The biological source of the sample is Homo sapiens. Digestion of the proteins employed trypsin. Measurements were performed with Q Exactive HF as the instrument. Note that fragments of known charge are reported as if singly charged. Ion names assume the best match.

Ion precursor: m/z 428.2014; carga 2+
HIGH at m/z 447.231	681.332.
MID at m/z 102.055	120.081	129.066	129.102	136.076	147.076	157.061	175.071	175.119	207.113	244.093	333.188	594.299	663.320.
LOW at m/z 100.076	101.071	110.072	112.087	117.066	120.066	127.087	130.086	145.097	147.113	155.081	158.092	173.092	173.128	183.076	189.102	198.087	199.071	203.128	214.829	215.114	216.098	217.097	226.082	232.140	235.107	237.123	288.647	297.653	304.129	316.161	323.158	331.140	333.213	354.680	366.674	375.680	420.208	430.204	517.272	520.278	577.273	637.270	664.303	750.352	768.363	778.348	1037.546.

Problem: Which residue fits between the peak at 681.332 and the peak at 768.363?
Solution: The peaks are 87.031 apart, matching serine (S) with residue mass 87.032.

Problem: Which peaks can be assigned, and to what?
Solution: 681.332: y6 | 447.231: y4 | 594.299: y5 | 147.076: a2 | 175.071: b2 | 207.113: int. SF-CO | 333.188: y3 | 120.081: immonium F | 244.093: b3-H2O | 663.320: y6-H2O | 157.061: b2-H2O | 175.119: y1 | 232.140: y2 | 430.204: y4-NH3 | 235.107: int. SF | 768.363: y7 | 215.114: y2-NH3 | 216.098: int. NT | 316.161: y3-NH3 | 297.653: y5²⁺ | 750.352: y7-H2O | 198.087: int. NT-H2O | 288.647: y5-H2O²⁺ | 375.680: y7-H2O²⁺ | 577.273: y5-NH3 | 664.303: y6-NH3 | 112.087: immonium R-NH3 | 217.097: int. SF-H2O | 158.092: y1-NH3

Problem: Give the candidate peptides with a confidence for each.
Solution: SSSFNTGR - firm